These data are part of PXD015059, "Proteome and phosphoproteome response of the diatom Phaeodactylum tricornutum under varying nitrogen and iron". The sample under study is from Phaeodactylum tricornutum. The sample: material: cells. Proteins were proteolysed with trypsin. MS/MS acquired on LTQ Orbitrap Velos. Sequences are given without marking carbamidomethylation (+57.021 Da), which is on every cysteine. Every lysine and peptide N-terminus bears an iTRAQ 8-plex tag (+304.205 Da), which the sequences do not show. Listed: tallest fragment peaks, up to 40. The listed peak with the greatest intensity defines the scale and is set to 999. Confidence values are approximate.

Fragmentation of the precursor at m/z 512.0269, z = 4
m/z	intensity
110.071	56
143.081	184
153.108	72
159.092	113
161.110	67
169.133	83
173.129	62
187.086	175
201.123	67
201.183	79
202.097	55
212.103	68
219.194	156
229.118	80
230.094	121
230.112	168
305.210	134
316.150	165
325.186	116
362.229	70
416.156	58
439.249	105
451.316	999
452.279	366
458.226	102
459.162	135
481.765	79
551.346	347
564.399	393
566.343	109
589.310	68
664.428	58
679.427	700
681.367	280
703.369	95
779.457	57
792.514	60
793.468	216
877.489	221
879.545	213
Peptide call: FVIDCTQPVDDK, probability 99%
Modified residues: only the fixed ones
Precursor error: +1.2 ppm
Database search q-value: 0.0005
Protein: Large ribosomal subunit protein eL22 (PTTT1_LOCUS20354, A0A8J9S5Z7)
Location: 10-21
Taxon: Phaeodactylum tricornutum
Neutral mass: 2044.078 Da
What each peak is:
110.071	56	unknown
143.081	184	unknown
153.108	72	unknown
159.092	113	unknown
161.110	67	unknown
169.133	83	unknown
173.129	62	unknown
187.086	175	unknown
201.123	67	unknown
201.183	79	unknown
202.097	55	unknown
212.103	68	unknown
219.194	156	unknown
229.118	80	unknown
230.094	121	unknown
230.112	168	unknown
305.210	134	whole tag
316.150	165	unknown
325.186	116	QPV internal
362.229	70	unknown
416.156	58	unknown
439.249	105	y5^2
451.316	999	y1
452.279	366	b1
458.226	102	unknown
459.162	135	unknown
481.765	79	unknown
551.346	347	b2
564.399	393	unknown
566.343	109	y2
589.310	68	unknown
664.428	58	b3
679.427	700	unknown
681.367	280	y3
703.369	95	unknown
779.457	57	b4
792.514	60	unknown
793.468	216	unknown
877.489	221	y5
879.545	213	unknown